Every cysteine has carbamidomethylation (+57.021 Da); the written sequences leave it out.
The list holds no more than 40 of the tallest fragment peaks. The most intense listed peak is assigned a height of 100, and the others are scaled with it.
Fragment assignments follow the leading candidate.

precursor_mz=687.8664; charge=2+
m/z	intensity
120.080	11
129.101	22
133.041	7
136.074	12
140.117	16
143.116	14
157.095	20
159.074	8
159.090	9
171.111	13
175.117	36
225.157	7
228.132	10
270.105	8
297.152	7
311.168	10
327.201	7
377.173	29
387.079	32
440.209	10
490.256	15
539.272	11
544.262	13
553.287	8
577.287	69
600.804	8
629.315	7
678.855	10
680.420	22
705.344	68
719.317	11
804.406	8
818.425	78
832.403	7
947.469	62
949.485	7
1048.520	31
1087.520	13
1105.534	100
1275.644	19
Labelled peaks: {"y1 +R": 175.12, "y3 +SD": 377.17, "y4 +L": 490.26, "y5 +S": 577.29, "y6 +Q": 705.34, "y7 +L": 818.43, "y8 +E": 947.47, "y9 +T": 1048.52, "y10 +G": 1105.53, "y12 +GL": 1275.64, "b2 +VG": 157.10, "b4 +LG": 327.20, "y10-H2O": 1087.52, "y10-H2O^2": 544.26, "y11-H2O^2": 600.80, "y12-H2O^2": 629.32, "b6-H2O": 539.27, "a2": 129.10, "prec-H2O^2": 678.86, "internal GL-CO": 143.12, "internal GT": 159.07, "internal GL": 171.11, "internal GLG": 228.13}
Sequence: VGLGTELQSLSDR 99%
Modified residues: none; Elemental formula: C57H99N17O22; Calculated monoisotopic mass: 1373.7151 Da; Precursor mass error: +2.3 ppm; Bonds covered: 11 of 12; Measured neutral mass: 1373.718 Da; Order taken from the database: S11-D12

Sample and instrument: Experimental condition: organism: Nicotiana benthamiana. Digestion: trypsin. The spectra come from Orbitrap Exploris 480, and fragmentation was by HCD.